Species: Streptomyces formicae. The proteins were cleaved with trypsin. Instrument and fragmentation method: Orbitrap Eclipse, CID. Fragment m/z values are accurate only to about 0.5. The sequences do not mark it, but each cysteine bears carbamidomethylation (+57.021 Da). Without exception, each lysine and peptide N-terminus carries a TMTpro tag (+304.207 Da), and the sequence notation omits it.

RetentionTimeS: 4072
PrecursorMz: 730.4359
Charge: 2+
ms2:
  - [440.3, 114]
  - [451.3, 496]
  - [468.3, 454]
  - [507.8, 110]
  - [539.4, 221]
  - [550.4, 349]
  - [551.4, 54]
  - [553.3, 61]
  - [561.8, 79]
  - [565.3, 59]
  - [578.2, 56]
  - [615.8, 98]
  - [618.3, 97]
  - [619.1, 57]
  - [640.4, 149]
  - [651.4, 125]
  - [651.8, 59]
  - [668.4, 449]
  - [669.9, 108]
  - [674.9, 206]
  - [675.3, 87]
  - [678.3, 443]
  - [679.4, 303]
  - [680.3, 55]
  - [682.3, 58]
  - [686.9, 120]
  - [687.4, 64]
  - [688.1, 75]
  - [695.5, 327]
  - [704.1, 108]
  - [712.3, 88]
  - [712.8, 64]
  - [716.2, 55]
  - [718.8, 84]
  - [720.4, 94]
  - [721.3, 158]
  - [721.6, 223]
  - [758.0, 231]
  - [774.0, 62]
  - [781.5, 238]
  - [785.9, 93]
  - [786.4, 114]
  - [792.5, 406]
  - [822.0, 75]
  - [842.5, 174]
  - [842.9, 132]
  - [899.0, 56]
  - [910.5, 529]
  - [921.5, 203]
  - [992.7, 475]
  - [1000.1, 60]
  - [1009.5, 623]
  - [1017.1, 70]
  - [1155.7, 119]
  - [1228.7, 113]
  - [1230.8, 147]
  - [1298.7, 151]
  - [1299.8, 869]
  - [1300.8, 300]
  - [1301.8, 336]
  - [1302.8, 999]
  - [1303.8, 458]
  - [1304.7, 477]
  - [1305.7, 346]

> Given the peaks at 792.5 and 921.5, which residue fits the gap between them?
Observed 129.0, residue mass 129.0, matched to glutamate (E).

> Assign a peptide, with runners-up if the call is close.
* YAELEVK 0.99

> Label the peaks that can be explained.
440.3: a1; 451.3: y1; 468.3: b1; 539.4: b2; 550.4: y2; 551.4: y2 M+1; 640.4: a3; 651.4: b3-NH3; 668.4: b3; 721.6: precursor-H2O++; 781.5: b4; 792.5: y4; 910.5: b5; 921.5: y5; 992.7: y6; 1009.5: b6